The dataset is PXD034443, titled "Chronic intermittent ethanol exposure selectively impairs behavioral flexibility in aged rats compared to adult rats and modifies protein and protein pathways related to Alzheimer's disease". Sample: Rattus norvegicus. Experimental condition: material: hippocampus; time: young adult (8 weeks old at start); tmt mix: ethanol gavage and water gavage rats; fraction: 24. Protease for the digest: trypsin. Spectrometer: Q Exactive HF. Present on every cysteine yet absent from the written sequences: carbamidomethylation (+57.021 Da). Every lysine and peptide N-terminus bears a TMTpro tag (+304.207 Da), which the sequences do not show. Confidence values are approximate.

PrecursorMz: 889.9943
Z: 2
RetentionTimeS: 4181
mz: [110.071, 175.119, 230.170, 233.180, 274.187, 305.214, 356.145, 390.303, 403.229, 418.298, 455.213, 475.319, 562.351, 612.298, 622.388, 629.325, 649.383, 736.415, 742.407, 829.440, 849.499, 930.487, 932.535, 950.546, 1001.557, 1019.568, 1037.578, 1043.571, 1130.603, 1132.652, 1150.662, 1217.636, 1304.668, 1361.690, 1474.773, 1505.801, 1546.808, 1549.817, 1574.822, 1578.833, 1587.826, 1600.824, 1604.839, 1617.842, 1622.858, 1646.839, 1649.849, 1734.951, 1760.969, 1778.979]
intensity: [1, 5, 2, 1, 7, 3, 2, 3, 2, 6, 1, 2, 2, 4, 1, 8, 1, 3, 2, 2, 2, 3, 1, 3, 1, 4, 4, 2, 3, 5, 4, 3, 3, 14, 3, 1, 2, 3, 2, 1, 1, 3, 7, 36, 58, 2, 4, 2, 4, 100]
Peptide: LGSSSLTSIPEEVR
Reliability: almost certain, 99%
Alternatives: nothing close
Mods: only the fixed ones
Calculated mass: 1777.9746 Da
Intensity explained: 60%
Precursor neutral mass: 1777.974 Da
Order not fixed by the main ion series: P10-E11
Peak labels: y1 = 175.119 | y2 = 274.187 | y3 = 403.229 | y5 = 629.325 | y6 = 742.407 | y7 = 829.440 | y8 = 930.487 | y9 = 1043.571 | y10 = 1130.603 | y11 = 1217.636 | y12 = 1304.668 | y13 = 1361.690 | b1 = 418.298 | b2 = 475.319 | b3 = 562.351 | b4 = 649.383 | b5 = 736.415 | b6 = 849.499 | b7 = 950.546 | b8 = 1037.578 | b9 = 1150.662 | b12 = 1505.801 | y5-NH3 = 612.298 | b7-H2O = 932.535 | b8-H2O = 1019.568 | b9-H2O = 1132.652 | a1 = 390.303 | p = 1778.979 | int PEE = 356.145 | int PEEV = 455.213 | whole tag = 305.214